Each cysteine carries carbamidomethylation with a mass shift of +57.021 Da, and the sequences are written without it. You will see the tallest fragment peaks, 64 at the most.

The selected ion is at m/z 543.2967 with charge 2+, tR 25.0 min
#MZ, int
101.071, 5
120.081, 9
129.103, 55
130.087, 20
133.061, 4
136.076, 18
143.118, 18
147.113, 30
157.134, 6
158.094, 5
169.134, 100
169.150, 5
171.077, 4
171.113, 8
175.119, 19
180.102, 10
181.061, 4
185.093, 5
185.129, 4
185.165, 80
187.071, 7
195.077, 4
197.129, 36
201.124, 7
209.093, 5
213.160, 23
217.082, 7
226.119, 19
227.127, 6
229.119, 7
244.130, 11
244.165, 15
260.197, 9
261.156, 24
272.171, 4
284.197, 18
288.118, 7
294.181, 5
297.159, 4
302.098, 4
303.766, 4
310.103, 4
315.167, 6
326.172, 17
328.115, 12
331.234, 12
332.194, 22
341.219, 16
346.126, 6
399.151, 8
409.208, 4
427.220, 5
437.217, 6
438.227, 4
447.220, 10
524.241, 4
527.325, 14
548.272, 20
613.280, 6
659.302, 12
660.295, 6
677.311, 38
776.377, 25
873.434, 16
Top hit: VIPVETDANK 99%
Modifications: none
Elemental formula: C47H80N12O17
Mass error: +2.2 ppm
Bond coverage: 8 of 9
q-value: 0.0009
From protein: Large ribosomal subunit protein mL54 (mRpL54, Q8T9B2)
Residues: 52-61
Observed mass: 1084.579 Da
Assigned peaks: y1-18 = 129.103, y1-17 = 130.087, y1 = 147.113, a2 = 185.165, b2 = 213.160, y2-17 = 244.130, y2 = 261.156, TDA internal = 288.118, y3-17 = 315.167, PVE internal = 326.172, ETD-18 internal = 328.115, y3 = 332.194, ETD internal = 346.126, PVET internal = 427.220, y8^2 = 437.217, y4 = 447.220, y5 = 548.272, PVETDA internal = 613.280, y6-18 = 659.302, y6 = 677.311, y7 = 776.377, y8 = 873.434

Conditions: The sample was prepared from Drosophila melanogaster. Recorded for this sample: extract: affinity pull-down. Peptides were produced with trypsin as the protease. Spectra were acquired by HCD fragmentation; the instrument was Q Exactive.